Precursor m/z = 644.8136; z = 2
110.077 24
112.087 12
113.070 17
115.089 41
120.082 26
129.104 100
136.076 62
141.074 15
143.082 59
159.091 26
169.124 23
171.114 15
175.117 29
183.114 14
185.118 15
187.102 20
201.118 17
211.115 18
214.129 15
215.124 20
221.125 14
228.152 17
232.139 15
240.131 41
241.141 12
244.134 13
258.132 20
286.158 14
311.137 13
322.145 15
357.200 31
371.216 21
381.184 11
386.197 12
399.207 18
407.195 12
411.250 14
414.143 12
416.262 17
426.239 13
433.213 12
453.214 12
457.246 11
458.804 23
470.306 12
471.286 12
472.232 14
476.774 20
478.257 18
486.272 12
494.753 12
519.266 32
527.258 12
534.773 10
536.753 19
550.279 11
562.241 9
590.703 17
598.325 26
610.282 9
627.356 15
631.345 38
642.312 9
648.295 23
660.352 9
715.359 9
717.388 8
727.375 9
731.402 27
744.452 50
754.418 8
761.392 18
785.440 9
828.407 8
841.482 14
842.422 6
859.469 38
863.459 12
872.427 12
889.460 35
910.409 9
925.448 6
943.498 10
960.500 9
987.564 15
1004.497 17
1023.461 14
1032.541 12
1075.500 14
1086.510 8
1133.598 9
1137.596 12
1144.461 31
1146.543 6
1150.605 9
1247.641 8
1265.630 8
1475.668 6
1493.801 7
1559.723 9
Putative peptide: AAAADQLETWGR - 90%
Mods: none; Calculated monoisotopic mass: 1287.6208 Da; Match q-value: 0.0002; Protein match: Signal recognition particle receptor FtsY (ftsY, Q8NNW8); Protein positions: 352-363; Protein's organism: Corynebacterium glutamicum; Order taken from the database: L7-E8, T9-W10
Fragment matches:
  175.117 y(1) +R
  232.139 y(2) +G
  519.266 y(4) +TW
  761.392 y(6) +LE
  889.460 y(7) +Q
  1004.497 y(8) +D
  1075.500 y(9) +A
  1146.543 y(10) +A
  143.082 b(2) +AA
  214.129 y(2)-H2O
  872.427 y(7)-NH3
  112.087 imm R-NH3
  159.091 imm W

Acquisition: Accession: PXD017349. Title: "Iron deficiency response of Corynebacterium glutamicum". The sample derives from Corynebacterium glutamicum ATCC 13032. The study examines how the soil bacterium Corynebacterium glutamicum adjusts its proteome to iron limitation during growth in glucose minimal medium. Wild-type cells were grown with regular (36 µM) or low (1 µM) iron in biological triplicates, with technical replicates, and harvested in late exponential phase. They were analysed by shotgun nanoLC-MS/MS and SWATH-MS quantification. Sample details: strain: ATCC 13032; genotype: wild type; material: cells; medium: glucose minimal medium; time: late exponential phase; treatment: regular iron; dose: 36 µM iron. Digestion was done with trypsin. Instrument | TripleTOF 6600.